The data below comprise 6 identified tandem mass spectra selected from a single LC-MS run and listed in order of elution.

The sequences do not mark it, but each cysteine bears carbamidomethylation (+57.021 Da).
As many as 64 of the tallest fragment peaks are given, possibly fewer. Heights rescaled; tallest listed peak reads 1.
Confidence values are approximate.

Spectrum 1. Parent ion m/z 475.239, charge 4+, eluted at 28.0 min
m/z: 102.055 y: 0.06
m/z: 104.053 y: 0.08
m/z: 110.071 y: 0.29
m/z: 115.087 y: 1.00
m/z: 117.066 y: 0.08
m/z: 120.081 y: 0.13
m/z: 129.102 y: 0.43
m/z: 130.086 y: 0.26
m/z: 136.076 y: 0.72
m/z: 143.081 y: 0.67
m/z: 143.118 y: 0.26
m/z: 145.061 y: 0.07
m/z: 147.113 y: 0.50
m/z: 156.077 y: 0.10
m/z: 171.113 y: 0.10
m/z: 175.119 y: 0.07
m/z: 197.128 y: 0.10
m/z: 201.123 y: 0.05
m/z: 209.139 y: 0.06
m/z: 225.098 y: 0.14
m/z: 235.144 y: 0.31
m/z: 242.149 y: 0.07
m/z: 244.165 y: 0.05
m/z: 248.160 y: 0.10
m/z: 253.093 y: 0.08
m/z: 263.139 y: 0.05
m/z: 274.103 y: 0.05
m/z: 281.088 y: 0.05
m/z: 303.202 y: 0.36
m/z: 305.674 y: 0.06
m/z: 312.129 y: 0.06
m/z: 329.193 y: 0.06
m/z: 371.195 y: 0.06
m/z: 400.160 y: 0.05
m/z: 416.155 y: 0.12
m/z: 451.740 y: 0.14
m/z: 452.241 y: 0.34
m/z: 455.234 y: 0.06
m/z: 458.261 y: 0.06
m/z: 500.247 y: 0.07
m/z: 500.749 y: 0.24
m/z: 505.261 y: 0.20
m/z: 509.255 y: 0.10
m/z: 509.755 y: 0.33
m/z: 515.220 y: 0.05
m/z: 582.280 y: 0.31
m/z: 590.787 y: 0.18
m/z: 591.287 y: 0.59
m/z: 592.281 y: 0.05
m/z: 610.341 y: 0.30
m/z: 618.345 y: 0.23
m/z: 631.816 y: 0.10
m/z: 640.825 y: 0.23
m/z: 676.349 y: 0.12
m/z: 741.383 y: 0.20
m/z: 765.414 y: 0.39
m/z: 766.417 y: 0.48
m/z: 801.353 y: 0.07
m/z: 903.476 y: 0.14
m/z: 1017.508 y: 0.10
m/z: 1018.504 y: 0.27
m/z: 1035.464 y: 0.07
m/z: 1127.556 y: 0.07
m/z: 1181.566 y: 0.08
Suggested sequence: SGVYQHVSGEIMGGHAIR [90%]
Calculated mass: 1896.9265 Da | Order not shown by the fragments: S1-G2, V3-Q5, H6-V7, S8-I11, G13-I17
Ion assignments: immonium E = 102.055, immonium M = 104.053, immonium H = 110.071, a2 = 117.066, immonium Y = 136.076, b2 = 145.061, y1 = 175.119, y6 2+ = 305.674, y7 2+ = 371.195, y13 3+ = 455.234, y6 = 610.341, y7 = 741.383, y11 = 1127.556
Probable second peptide in the scan: AAVYNHFISDGVK [z=3] - b2 = 143.081, y1 = 147.113, b3 = 242.149, y3 = 303.202, y5 = 505.261, y6 = 618.345, y7 = 765.414

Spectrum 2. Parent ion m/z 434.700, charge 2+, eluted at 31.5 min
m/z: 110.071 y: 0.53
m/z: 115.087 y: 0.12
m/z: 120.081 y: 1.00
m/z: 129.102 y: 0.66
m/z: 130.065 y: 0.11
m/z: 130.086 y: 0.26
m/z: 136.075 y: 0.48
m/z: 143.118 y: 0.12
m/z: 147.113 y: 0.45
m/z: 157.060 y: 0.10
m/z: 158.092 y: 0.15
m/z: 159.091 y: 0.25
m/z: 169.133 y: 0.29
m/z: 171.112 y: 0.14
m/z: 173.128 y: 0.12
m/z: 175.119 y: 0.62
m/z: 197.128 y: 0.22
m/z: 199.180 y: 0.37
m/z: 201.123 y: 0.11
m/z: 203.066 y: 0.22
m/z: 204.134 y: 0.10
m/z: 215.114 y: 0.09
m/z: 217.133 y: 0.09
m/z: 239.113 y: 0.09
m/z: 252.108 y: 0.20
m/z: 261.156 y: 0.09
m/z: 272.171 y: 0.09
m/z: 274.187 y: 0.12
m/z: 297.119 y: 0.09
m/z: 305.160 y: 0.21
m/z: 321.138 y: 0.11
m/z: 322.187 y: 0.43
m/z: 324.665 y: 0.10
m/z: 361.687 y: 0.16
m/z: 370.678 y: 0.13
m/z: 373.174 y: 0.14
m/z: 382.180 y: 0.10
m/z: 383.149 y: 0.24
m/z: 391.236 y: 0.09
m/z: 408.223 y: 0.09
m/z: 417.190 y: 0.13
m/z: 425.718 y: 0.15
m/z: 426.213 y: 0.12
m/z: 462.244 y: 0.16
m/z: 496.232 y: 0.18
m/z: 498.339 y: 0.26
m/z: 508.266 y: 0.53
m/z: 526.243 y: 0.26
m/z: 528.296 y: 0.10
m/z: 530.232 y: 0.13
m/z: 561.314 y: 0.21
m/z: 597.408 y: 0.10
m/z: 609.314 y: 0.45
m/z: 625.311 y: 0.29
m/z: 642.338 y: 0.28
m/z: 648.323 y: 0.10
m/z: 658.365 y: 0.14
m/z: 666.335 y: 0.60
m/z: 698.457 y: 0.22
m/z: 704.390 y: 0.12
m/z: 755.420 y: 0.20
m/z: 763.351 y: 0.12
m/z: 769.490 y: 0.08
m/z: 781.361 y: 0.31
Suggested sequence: SDGTWFR [99%]
Calculated mass: 867.3875 Da | Order not shown by the fragments: none
Ion assignments: immonium F = 120.081, y1-NH3 = 158.092, immonium W = 159.091, y1 = 175.119, b2 = 203.066, y4 2+ = 305.160, y2 = 322.187, y5-H2O 2+ = 324.665, y6-H2O 2+ = 382.180, y3 = 508.266, y4 = 609.314, y5-H2O = 648.323, y5 = 666.335, y6-H2O = 763.351, y6 = 781.361

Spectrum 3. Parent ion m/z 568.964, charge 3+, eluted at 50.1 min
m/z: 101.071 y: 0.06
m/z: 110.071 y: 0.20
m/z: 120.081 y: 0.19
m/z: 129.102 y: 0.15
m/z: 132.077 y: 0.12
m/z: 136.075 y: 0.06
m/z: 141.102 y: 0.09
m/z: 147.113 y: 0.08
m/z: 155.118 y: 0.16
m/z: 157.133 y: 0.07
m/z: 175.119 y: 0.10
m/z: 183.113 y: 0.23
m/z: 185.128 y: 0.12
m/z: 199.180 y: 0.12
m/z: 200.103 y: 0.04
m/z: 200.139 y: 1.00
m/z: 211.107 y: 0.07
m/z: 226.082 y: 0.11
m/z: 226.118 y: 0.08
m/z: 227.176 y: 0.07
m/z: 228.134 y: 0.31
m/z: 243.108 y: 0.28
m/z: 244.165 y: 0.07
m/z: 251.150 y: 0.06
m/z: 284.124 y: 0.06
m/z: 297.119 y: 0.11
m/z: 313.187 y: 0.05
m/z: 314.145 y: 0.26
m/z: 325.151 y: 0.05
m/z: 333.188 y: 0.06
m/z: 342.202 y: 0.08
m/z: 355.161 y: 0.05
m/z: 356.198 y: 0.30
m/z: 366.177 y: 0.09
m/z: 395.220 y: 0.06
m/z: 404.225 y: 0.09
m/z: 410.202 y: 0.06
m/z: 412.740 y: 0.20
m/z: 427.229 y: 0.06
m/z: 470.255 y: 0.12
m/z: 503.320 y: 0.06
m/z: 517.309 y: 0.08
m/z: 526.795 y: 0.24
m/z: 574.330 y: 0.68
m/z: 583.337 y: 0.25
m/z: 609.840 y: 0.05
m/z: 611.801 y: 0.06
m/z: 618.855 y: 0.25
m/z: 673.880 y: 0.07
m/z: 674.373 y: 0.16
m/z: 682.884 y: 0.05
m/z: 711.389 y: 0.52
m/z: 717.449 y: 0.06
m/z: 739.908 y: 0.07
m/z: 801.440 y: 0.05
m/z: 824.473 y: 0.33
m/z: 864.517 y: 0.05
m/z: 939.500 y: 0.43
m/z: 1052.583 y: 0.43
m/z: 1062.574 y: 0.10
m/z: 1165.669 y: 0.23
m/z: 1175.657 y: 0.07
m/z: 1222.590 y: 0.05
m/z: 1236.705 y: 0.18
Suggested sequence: DSVGQPQEFTLVASVK [90%]
Calculated mass: 1703.8730 Da | Order not shown by the fragments: D1-G4, P6-E8, T10-L11, V12-V15
Ion assignments: immonium Q = 101.071, immonium F = 120.081, y1-H2O = 129.102, y1 = 147.113, b3-H2O = 284.124, y5 = 503.320, y11 2+ = 609.840, y12 2+ = 673.880, y7 = 717.449, y8 = 864.517
Probable second peptide in the scan: NLNQALLDLHGLASAR [z=3] - y1 = 175.119, b2 = 228.134, y3 = 333.188, y4 = 404.225, y5 = 517.309, y6 = 574.330, y7 = 711.389, y8 = 824.473, y9 = 939.500, y10 = 1052.583, y11 = 1165.669, y12 = 1236.705

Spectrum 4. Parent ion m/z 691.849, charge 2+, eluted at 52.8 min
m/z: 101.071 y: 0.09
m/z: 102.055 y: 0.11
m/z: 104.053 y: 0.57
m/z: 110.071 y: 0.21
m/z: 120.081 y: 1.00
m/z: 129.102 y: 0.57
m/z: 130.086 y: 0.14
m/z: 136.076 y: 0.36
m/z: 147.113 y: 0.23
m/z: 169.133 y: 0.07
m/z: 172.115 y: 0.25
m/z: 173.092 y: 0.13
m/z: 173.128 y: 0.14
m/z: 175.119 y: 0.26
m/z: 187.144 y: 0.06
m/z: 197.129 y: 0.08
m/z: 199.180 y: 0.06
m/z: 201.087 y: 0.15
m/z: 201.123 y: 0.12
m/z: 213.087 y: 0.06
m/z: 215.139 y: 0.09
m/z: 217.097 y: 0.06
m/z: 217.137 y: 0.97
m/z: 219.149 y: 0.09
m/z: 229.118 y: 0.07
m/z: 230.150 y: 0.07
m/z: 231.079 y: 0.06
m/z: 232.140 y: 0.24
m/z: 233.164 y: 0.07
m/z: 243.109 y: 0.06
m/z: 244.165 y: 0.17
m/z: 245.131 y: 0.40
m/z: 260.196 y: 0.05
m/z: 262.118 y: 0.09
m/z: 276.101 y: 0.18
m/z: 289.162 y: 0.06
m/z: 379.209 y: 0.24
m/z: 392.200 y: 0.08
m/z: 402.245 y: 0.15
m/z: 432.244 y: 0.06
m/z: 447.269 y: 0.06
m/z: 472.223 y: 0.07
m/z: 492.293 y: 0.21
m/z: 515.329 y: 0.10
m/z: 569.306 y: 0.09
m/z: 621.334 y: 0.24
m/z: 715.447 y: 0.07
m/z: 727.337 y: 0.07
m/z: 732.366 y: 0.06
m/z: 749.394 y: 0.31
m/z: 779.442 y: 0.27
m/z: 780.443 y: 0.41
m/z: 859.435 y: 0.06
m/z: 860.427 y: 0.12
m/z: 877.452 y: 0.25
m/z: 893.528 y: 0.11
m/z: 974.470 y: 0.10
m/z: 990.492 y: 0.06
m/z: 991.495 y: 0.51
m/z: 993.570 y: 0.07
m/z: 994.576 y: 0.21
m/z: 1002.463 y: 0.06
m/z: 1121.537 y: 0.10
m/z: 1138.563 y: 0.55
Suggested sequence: MLFNQQELFGR [99%]
Calculated mass: 1381.6813 Da | Order not shown by the fragments: M1-L2
Ion assignments: immonium Q = 101.071, immonium E = 102.055, immonium M = 104.053, immonium F = 120.081, y1 = 175.119, a2 = 217.137, y2 = 232.140, internal NQ = 243.109, b2 = 245.131, internal FN = 262.118, y3 = 379.209, b3 = 392.200, y4 = 492.293, y5 = 621.334, y6-NH3 = 732.366, y6 = 749.394, y7-H2O = 859.435, y7-NH3 = 860.427, y7 = 877.452, y8-NH3 = 974.470, y8 = 991.495, y9-NH3 = 1121.537, y9 = 1138.563

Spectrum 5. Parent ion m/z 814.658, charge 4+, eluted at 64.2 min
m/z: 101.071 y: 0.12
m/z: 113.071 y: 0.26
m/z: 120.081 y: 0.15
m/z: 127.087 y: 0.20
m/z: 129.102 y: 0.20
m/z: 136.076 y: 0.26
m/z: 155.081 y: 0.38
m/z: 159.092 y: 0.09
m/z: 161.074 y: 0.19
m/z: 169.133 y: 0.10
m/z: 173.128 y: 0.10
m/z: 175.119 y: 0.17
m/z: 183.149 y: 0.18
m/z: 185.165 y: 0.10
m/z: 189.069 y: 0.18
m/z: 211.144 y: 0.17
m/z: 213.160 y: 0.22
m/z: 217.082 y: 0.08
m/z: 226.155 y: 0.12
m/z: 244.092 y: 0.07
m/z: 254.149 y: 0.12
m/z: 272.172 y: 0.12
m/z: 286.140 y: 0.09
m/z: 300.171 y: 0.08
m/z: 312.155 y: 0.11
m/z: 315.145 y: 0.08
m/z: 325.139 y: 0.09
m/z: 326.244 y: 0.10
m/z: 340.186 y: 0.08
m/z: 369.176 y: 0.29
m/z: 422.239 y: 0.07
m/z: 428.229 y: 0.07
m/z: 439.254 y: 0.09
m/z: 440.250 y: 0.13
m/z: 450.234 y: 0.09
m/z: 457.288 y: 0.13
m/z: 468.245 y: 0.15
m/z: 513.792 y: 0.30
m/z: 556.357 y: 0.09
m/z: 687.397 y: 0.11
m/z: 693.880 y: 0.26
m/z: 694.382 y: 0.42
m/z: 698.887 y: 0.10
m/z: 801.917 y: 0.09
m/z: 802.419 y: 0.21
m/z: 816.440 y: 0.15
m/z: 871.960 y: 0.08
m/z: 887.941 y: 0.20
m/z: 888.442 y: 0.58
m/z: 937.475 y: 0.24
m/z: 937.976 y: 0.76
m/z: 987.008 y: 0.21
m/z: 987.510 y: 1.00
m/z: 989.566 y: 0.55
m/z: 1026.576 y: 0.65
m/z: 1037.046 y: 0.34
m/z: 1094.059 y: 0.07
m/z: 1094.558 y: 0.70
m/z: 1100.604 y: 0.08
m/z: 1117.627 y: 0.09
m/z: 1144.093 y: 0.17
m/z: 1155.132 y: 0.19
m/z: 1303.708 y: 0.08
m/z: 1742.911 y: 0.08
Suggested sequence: GMTDQDGLEPIIDKPLDDYLPLEMVGPRK [90%]
Calculated mass: 3254.6203 Da | Order not shown by the fragments: G1-M2, T3-E9, P10-K14, P15-L20, P21-L22, G26-K29
Ion assignments: immonium Q = 101.071, y1-H2O = 129.102, immonium Y = 136.076, a2 = 161.074, b2 = 189.069, y4 = 457.288, y9 2+ = 513.792, y5 = 556.357, y6 = 687.397, y7 = 816.440, y15 2+ = 871.960, y9 = 1026.576, y20 2+ = 1155.132, y15 = 1742.911
Probable second peptide in the scan: IVLWQPVAAEYIVK [z=2] - b2 = 213.160, b3 = 326.244, y9 = 989.566, y10 = 1117.627, y11 = 1303.708

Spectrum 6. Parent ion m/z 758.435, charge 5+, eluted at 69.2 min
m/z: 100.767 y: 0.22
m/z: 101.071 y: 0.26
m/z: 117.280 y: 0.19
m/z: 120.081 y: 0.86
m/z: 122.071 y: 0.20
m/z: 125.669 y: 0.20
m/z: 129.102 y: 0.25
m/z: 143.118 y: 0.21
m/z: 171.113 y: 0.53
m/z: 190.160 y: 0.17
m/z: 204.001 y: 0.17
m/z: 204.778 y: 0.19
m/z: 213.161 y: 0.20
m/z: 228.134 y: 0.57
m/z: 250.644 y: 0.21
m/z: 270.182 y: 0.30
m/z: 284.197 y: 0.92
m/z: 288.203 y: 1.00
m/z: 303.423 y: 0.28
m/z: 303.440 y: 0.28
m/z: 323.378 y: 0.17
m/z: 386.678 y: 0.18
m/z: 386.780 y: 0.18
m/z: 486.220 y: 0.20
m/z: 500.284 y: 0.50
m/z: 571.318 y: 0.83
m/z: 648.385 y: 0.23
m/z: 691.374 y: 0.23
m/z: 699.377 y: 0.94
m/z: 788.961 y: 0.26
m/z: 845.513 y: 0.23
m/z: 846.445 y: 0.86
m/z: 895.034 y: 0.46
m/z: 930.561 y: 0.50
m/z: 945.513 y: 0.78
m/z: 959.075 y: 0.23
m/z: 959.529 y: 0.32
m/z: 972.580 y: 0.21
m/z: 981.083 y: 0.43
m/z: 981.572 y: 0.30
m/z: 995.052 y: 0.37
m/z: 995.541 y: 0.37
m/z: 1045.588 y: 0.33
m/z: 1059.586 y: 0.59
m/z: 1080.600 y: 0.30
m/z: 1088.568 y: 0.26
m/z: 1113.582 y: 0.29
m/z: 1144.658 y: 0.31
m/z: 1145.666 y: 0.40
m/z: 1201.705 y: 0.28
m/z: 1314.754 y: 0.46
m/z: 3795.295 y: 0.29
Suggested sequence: VQLPKLHLKYQLDLVATLSQLGLQELFQAPDLR [90%]
Calculated mass: 3787.1400 Da | Order not shown by the fragments: V1-Q2, L3-D13, L18-L21, G22-Q24, P30-D31, L32-R33
Ion assignments: immonium Q = 101.071, immonium F = 120.081, internal VA-CO = 143.118, internal VA = 171.113, internal LV = 213.161, b2 = 228.134, y4 2+ = 250.644, internal LVA = 284.197, y2 = 288.203, y4 = 500.284, y5 = 571.318, y6 = 699.377, b13 2+ = 788.961, b14 2+ = 845.513, y7 = 846.445, b15 2+ = 895.034, b16 2+ = 930.561, y8 = 959.529, b17-NH3 2+ = 972.580, b17 2+ = 981.083, b26 3+ = 981.572, y9 = 1088.568, b21 2+ = 1201.705

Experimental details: Proteolysis: trypsin. The experiment used Q Exactive HF-X as its mass spectrometer.